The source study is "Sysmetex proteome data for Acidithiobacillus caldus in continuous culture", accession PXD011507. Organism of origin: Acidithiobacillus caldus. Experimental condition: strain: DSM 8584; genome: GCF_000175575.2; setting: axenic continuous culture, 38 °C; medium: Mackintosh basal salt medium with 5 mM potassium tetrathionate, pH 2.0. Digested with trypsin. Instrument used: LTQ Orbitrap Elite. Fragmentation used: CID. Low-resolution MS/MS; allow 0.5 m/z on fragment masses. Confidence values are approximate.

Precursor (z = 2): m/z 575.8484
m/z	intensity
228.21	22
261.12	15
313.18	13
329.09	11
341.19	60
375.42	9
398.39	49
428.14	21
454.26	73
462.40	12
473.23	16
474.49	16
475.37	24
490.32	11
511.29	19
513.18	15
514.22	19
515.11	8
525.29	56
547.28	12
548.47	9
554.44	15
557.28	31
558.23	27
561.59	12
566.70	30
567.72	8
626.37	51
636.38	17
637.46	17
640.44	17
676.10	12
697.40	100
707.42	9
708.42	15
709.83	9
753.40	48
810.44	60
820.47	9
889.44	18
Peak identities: y4 398.39 | y5 511.29 | y6 626.37 | y7 697.40 | y8 810.44 | y9^2 462.40 | b2 228.21 | b3 341.19 | b4 454.26 | b5 525.29 | b6 640.44 | b7 753.40 | b9-H2O 889.44 | a3 313.18 | parent-H2O^2 566.70
Possible peptides:
- (carb)-LAILADLPGPK - probable
Matched intensity: 63%
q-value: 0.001
Order taken from the database: L1-A2, P8-K11